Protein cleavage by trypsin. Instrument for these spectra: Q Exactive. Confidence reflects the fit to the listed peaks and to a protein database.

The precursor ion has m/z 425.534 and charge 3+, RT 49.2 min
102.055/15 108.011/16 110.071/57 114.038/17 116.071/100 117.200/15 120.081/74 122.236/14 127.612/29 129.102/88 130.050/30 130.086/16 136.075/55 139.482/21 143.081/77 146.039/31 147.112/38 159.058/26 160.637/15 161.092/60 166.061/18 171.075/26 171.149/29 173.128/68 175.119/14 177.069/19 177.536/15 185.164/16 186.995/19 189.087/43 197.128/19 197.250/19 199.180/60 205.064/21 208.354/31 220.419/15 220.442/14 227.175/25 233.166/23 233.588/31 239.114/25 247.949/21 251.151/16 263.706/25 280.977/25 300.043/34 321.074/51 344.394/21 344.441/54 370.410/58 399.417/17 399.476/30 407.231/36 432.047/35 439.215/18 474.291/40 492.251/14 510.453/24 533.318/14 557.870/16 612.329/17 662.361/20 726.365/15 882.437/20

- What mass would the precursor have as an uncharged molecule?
  Take the m/z, subtract 1.00728, multiply what remains by 3, and you get 1273.580 Da.

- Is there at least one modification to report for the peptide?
  Yes. On the peptide: oxidation on M8.

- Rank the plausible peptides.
  STCTGVEM(ox)FRK
Confidence: 0.99

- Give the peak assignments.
  102.055 immonium E
120.081 immonium F
129.102 y1-H2O
130.086 y1-NH3
147.112 y1
161.092 a2
171.075 b2-H2O
189.087 b2
492.251 y8(2+)
533.318 y4-CH4SO
662.361 y5-CH4SO
726.365 y5
882.437 y7